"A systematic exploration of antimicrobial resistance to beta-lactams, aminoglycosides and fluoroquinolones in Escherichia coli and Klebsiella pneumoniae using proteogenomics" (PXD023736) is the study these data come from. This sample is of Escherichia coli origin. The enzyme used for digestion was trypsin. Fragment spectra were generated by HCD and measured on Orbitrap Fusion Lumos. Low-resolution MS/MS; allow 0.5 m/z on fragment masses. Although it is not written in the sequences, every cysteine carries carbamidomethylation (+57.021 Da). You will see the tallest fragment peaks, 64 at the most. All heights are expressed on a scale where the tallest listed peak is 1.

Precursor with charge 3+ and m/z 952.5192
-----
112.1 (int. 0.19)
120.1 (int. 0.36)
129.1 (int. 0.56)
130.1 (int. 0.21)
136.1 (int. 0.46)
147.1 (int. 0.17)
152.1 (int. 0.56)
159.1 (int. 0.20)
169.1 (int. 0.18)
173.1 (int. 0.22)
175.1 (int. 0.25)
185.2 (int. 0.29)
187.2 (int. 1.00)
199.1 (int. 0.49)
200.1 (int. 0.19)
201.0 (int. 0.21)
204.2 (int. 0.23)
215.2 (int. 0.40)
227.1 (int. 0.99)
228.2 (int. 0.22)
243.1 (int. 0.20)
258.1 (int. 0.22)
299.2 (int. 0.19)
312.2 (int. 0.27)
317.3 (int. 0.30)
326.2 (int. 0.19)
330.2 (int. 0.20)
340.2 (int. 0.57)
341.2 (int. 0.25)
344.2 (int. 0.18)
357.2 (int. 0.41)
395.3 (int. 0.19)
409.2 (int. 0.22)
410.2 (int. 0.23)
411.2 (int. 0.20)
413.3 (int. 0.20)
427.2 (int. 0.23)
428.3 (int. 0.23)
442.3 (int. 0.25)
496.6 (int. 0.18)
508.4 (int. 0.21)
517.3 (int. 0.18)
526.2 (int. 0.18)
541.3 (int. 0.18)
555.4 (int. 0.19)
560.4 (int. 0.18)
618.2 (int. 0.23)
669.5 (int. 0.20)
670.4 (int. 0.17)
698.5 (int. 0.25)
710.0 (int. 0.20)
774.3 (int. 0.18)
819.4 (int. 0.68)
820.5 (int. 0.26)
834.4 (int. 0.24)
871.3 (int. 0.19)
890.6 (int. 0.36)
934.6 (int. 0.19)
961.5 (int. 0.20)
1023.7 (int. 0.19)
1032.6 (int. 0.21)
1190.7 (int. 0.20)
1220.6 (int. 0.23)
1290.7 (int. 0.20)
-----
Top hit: TLPELSVAALTEIVKTWQEQTAELGK
Probability: 90%
Alternatives: none
Mods: none; Intensity explained: 24%; Observed mass: 2854.536 Da
Labelled peaks: y1-H2O (129.1), y1 (147.1), imm(W) (159.1), a2 (187.2), y2 (204.2), b2 (215.2), y3-H2O (299.2), b3 (312.2), y3 (317.3), a4 (413.3), y5 (517.3), y6 (618.2), y12²⁺ (710.0), y11 (1290.7)